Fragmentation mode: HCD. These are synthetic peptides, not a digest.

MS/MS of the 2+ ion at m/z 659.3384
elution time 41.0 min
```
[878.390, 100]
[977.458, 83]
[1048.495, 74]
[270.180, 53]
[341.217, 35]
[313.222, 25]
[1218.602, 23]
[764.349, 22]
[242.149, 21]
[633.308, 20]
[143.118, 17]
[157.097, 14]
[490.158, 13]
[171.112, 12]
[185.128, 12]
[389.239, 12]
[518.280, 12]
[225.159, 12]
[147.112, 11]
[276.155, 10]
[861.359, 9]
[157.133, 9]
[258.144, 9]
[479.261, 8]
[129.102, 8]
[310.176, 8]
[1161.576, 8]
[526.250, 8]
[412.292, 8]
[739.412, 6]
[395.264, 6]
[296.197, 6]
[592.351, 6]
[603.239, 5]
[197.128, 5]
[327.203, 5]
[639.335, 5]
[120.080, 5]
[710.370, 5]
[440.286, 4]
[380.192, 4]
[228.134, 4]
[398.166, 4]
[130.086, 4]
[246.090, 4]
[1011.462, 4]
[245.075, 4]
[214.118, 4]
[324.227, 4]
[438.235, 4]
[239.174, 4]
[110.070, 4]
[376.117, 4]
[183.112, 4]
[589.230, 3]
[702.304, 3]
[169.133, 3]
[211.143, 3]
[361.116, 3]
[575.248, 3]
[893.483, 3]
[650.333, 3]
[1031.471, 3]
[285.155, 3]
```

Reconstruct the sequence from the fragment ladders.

Neutral precursor mass: 1316.662 Da, from m/z 659.3384 at charge 2+.

y ladder from the C-terminus, baseline water + proton = 19.018:
y1 147.112: +128.094 = K
y2 276.155: +129.043 = E
y3 389.239: +113.084 = L/I
y4 518.280: +129.041 = E
y5 633.308: +115.028 = D
y6 764.349: +131.041 = M
y7 878.390: +114.041 = N
y8 977.458: +99.068 = V
y9 1048.495: +71.037 = A
y10 1161.576: +113.081 = L/I
y11 1218.602: +57.026 = G
End of the y ladder to MH+: 99.07 = V

From a start of one proton (1.007), the b ions read from the N-terminal end:
b 157.097: +156.090 = possibly R, or G + V (order not shown)
b 270.180: +113.083 = L/I
b 341.217: +71.037 = A
b 440.286: +99.069 = V

Answer: the peptide is VGLAVNMDEIEK, with calculated mass 1316.665 Da. Caveat: nothing in these steps tells L from I.

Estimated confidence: 99%
Marked peaks:
* 147.11 = y1
* 276.16 = y2
* 389.24 = y3
* 518.28 = y4
* 633.31 = y5
* 764.35 = y6
* 878.39 = y7
* 977.46 = y8
* 1048.50 = y9
* 1161.58 = y10
* 1218.60 = y11
* 157.10 = b2
* 270.18 = b3
* 341.22 = b4
* 440.29 = b5
* 130.09 = y1-NH3
* 258.14 = y2-H2O
* 861.36 = y7-NH3
* 1031.47 = y9-NH3
* 129.10 = a2
* 313.22 = a4
* 412.29 = a5
* 650.33 = p-H2O^2
* 143.12 = int GL-CO
* 157.13 = int LA-CO
* 171.11 = int GL
* 185.13 = int LA
* 214.12 = int VN
* 242.15 = int GLA
* 245.08 = int DE
* 246.09 = int NM
* 285.16 = int AVN
* 361.12 = int NMD
* 376.12 = int MDE
* 490.16 = int NMDE
Probable co-eluting peptide: LEHVIFPGAGDEAISEYK, charge 3, m/z 659.00; its peaks: y2 310.18, b3 380.19, b4 479.26, y4 526.25, y5 639.34, y6 710.37, b6 739.41, b8 893.48, y9 1011.46